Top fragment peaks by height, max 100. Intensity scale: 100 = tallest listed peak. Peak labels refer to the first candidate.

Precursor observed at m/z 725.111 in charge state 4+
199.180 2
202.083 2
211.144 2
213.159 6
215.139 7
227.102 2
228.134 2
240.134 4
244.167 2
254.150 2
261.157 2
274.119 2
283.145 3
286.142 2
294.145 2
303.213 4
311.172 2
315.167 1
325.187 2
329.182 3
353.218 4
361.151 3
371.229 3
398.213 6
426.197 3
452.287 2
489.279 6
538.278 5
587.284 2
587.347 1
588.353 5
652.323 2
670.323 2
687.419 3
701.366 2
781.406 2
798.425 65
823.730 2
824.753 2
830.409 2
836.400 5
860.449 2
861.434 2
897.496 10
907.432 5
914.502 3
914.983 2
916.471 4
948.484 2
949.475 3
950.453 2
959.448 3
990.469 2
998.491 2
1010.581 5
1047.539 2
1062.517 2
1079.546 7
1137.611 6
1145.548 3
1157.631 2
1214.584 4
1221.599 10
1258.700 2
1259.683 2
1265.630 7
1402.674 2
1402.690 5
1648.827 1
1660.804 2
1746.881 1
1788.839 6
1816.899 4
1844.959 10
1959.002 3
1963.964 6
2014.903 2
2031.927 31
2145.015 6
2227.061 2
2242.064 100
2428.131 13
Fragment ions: 211.144 (int(PI)), 213.159 (b2), 227.102 (int(EP)), 228.134 (int(IN)), 286.142 (int(VGE)), 303.213 (y2), 315.167 (int(GEK)), 325.187 (int(PIN)), 353.218 (b4-18), 371.229 (b4), 452.287 (b5-18), 489.279 (y4), 588.353 (y5), 687.419 (y6), 830.409 (y13(2+)), 950.453 (y15-18(2+)), 959.448 (y15(2+)), 1062.517 (y9-17), 1079.546 (y9), 1214.584 (y20(2+)), 1221.599 (b12-17), 1265.630 (y10), 1402.690 (y11), 1788.839 (y14), 2014.903 (y16-17), 2031.927 (y16), 2145.015 (y17), 2242.064 (y18), 2428.131 (y20)
Match: VLGTVGEPINEEAWHWYNDVVGEKR 0.99
Chemical formula: C131H193N35O40
Theoretical neutral mass: 2896.4144 Da
Explained intensity: 52%
Backbone bonds with an ion: 16 of 24
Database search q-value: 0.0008
Protein match: Acetyl-coenzyme A synthetase (NEMVEDRAFT_v1g187737, A7SAZ3)
Protein positions: 322-346
Neutral mass: 2896.415 Da
Residues whose order the peaks leave open: V1-L2, G3-T4, G6-E7, A13-W14, Y17-D19, G22-E23, K24-R25

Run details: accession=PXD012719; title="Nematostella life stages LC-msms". Taxonomy: Nematostella vectensis. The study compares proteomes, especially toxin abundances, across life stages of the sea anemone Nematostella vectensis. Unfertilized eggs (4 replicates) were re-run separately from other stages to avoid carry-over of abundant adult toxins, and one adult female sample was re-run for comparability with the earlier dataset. Cleavage enzyme: trypsin. Instrument = Q Exactive. Fragment peaks have been charge-reduced to 1+ wherever their charge could be determined.